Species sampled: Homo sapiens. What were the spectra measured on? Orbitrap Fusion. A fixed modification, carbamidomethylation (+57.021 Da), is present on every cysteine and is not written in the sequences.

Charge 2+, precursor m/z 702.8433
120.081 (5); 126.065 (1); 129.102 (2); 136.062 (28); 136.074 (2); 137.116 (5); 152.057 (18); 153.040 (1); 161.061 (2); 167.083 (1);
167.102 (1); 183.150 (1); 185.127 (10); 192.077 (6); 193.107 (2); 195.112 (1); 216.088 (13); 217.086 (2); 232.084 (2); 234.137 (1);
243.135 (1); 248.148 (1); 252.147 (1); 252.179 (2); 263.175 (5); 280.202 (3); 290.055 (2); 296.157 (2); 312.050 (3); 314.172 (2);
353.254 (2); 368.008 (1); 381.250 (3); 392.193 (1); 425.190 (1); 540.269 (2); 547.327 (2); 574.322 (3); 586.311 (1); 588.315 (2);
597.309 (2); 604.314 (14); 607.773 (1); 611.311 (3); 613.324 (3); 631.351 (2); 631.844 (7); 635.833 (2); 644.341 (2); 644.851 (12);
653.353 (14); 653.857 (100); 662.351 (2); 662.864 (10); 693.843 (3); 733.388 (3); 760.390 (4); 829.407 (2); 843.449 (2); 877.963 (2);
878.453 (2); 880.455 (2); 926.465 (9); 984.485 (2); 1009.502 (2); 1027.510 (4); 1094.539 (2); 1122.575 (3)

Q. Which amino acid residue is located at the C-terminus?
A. R (arginine).

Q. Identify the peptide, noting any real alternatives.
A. IR[+10.0083]TPS[+79.9663]GEFLER[+10.0083] (98%)

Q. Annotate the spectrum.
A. y1 at 185.13 | y2 at 314.17 | y4 at 574.32 | y6 at 760.39 | b2 at 280.20 | b3 at 381.25 | y2-H2O at 296.16 | y7-H3PO4 at 829.41 | y8-H3PO4 at 926.47 | y9-H3PO4 at 1027.51 | b2-NH3 at 263.18 | b5-H3PO4 at 547.33 | b7-H3PO4 at 733.39 | b8-H3PO4 at 880.46 | a3 at 353.25 | precursor-H3PO4²⁺ at 653.86 | precursor-H2O²⁺ at 693.84 | int(LE) at 243.14 | imm(F) at 120.08

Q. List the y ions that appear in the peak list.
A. y1, y2, y4 and y6.

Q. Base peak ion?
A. Peak at m/z 653.857, assigned precursor-H3PO4²⁺: the whole peptide after loss of phosphoric acid.